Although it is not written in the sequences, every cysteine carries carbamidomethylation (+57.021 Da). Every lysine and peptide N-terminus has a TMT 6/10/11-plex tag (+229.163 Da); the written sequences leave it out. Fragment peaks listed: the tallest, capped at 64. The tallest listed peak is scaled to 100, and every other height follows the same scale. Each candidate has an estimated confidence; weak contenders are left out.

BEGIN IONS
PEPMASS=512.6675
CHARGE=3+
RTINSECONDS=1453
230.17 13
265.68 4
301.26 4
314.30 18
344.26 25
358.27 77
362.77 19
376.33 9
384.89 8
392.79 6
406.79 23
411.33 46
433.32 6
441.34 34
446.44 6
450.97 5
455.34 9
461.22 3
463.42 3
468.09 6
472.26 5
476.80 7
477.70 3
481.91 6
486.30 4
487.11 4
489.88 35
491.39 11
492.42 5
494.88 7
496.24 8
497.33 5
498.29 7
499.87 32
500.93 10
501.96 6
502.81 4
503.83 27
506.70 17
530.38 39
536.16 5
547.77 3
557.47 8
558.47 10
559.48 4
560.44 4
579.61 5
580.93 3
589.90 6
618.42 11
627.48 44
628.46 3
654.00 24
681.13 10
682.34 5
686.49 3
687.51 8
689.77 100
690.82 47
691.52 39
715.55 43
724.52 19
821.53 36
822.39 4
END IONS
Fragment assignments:
* 301.26 = b1
* 314.30 = y4++
* 358.27 = b2 or y1-H2O
* 362.77 = y5++
* 376.33 = y1
* 406.79 = b4++
* 411.33 = y6++
* 433.32 = y2
* 455.34 = b5++
* 503.83 = b6++
* 506.70 = precursor-H2O+++
* 530.38 = y3
* 589.90 = y7++
* 618.42 = y8++
* 627.48 = y4
* 628.46 = y4 isotope
* 687.51 = a3
* 715.55 = b3
* 724.52 = y5
* 821.53 = y6
* 822.39 = y6 isotope
Best match: AGKPPPPGK (confident, 99%)
Cleavages seen: 8 of 8
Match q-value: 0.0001
Protein match: E3 SUMO-protein ligase CBX4 (CBX4, O00257)
Protein positions: 138-146
Neutral mass: 1534.981 Da
Residues whose order the peaks leave open: none

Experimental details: Organism: Homo sapiens. Conditions of this sample: run type: fraction series; strain: Jurkat; material: cells; health: T-cell acute lymphoblastic leukemia cell line; time: 4 hours; tmt channels: vehicle (DMSO) x3, ALV1 1 µM, ALV2 1 µM; fraction: 17. Digestion: trypsin. Recorded with CID fragmentation (instrument: Orbitrap Fusion Lumos). Fragment tolerance: 0.5 m/z.